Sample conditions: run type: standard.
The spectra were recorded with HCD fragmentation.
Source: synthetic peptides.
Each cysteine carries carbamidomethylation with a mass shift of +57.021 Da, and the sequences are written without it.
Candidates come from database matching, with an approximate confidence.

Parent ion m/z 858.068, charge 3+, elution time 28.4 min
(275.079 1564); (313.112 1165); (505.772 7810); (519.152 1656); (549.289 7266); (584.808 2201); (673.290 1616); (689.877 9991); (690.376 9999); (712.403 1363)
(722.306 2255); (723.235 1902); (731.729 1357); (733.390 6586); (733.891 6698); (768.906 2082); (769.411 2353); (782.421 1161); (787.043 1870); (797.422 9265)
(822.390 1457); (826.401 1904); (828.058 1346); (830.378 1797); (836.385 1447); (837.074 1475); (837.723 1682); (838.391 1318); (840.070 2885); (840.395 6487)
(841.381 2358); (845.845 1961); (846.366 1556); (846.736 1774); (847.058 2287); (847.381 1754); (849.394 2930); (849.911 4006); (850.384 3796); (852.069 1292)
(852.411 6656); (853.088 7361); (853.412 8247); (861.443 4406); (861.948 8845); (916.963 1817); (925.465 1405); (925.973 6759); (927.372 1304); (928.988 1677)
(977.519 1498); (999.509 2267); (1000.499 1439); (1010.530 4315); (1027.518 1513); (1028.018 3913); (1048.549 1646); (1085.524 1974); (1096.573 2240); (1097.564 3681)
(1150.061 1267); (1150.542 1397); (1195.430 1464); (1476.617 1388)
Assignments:
  712.403 y(7)
  1010.530 y(11)
  505.772 y(11)++
  1097.564 y(12)
  549.289 y(12)++
  584.808 y(13)++
  689.877 y(15)++
  733.390 y(16)++
  768.906 y(17)++
  797.422 y(18)++
  861.443 y(19)++
  925.465 y(20)++
  1027.518 y(22)++
  275.079 b(3)
  519.152 b(5)
  723.235 b(7)
  782.421 y(8)-NH3
  916.963 y(20)-NH3++
  852.069 precursor-H2O+++
  690.376 y(15)++ 13C
  733.891 y(16)++ 13C
  769.411 y(17)++ 13C
  861.948 y(19)++ 13C
Proposed peptide: GGCEDGFQQGASPLASPGGSPKGSPAR (probable, 90%)
Modified residues: only the fixed ones; Molecular formula: C106H166N34O39S; Calculated monoisotopic mass: 2571.1772 Da; Residues the ladder does not order: G1-C3, E4-D5, G6-F7, P13-L14, P17-S20, P21-R27